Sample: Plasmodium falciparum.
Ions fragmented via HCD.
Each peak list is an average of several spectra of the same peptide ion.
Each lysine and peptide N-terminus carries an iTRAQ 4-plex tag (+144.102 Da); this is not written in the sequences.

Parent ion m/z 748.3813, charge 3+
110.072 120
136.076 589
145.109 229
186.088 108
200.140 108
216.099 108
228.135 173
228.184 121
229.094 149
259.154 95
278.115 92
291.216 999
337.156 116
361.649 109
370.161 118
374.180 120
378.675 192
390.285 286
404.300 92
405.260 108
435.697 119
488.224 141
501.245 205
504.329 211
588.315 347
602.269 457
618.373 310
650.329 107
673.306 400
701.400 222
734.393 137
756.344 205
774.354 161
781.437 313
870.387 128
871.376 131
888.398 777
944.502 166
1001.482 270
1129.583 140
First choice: NDNNATNIINAYYNNVK, 99%
Modified residues: only the fixed ones | Molecular formula: C91[13C]6H151N27[15N]2O32 | Monoisotopic mass: 2242.1222 Da | Intensity explained: 76% | Bonds covered: 15 of 16 | Residues whose order the peaks leave open: N10-A11
What each peak is: y(1) = 291.216, y(2) = 390.285, y(3) = 504.329, y(4) = 618.373, y(5) = 781.437, y(6) = 944.502, y(8) = 1129.583, b(1) = 259.154, b(2) = 374.180, b(3) = 488.224, b(4) = 602.269, b(5) = 673.306, b(6) = 774.354, b(7) = 888.398, b(8) = 1001.482, b(6)-H2O = 756.344, b(7)-H2O = 870.387, b(7)-NH3 = 871.376, int NA = 186.088, int NI-CO = 200.140, int TN = 216.099, int NI = 228.135, int NN = 229.094, int YN = 278.115, Y immonium = 136.076, cleaved tag = 145.109